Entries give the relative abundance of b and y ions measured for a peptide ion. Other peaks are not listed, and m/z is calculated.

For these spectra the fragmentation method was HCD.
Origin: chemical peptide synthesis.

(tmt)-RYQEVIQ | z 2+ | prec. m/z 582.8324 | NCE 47
```text
• 403.7216 / 100% (b4++)
• 806.4358 / 65% (b4+)
• 147.0764 / 64% (y1+)
• 549.3347 / 35% (b2+)
• 386.2713 / 22% (b1+)
• 453.2558 / 14% (b5++)
• 677.3932 / 14% (b3+)
• 260.1605 / 13% (y2+)
• 905.5042 / 7% (b5+)
```

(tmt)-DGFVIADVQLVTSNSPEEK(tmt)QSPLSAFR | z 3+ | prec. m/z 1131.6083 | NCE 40
```text
• 947.5035 / 100% (b7+)
• 648.3555 / 88% (b4+)
• 549.2870 / 59% (b3+)
• 761.4395 / 43% (b5+)
• 1046.5720 / 26% (b8+)
• 1174.6306 / 25% (b9+)
• 832.4766 / 21% (b6+)
• 345.1971 / 20% (b1+)
• 690.3933 / 17% (y6+)
• 402.2186 / 16% (b2+)
• 175.1190 / 14% (y1+)
• 777.4254 / 12% (y7+)
• 809.4435 / 11% (y12++)
• 480.2565 / 8% (y4+)
• 905.4839 / 8% (y8+)
• 1287.7146 / 8% (b10+)
• 1617.8798 / 8% (y12+)
• 631.8746 / 7% (y9++)
• 1262.7418 / 6% (y9+)
• 696.3959 / 5% (y10++)
• 852.9595 / 5% (y13++)
• 1004.0209 / 5% (y16++)
• 393.2245 / 4% (y3+)
• 953.4970 / 4% (y15++)
• 1386.7831 / 4% (b11+)
• 1391.7844 / 4% (y10+)
• 322.1874 / 3% (y2+)
• 1053.5551 / 3% (y17++)
• 1704.9119 / 3% (y13+)
• 593.3406 / 2% (y5+)
• 909.9810 / 2% (y14++)
• 1223.6606 / 2% (y20++)
• 1818.9547 / 2% (y14+)
• 1905.9868 / 2% (y15+)
• 1110.0970 / 1% (y18++)
• 1174.1263 / 1% (y19++)
• 1520.8270 / 1% (y11+)
```

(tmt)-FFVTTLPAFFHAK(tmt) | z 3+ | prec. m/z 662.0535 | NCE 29
```text
• 447.3128 / 100% (y2+)
• 584.3718 / 93% (y3+)
• 523.8029 / 88% (y7++)
• 938.5549 / 84% (b6+)
• 292.6895 / 80% (y3++)
• 731.4402 / 50% (y4+)
• 825.4708 / 47% (b5+)
• 1046.5985 / 45% (y7+)
• 769.4239 / 42% (b11++)
• 376.2757 / 41% (y1+)
• 524.3070 / 38% (b2+)
• 1106.6448 / 35% (b8+)
• 366.2237 / 33% (y4++)
• 1400.7816 / 31% (b10+)
• 1253.7131 / 30% (b9+)
• 439.7579 / 28% (y5++)
• 804.9424 / 19% (b12++)
• 878.5086 / 18% (y5+)
• 949.5457 / 14% (y6+)
• 623.3754 / 11% (b3+)
• 580.3449 / 6% (y8++)
• 681.3926 / 6% (y10++)
• 724.4232 / 6% (b4+)
• 377.2386 / 4% (b1+)
```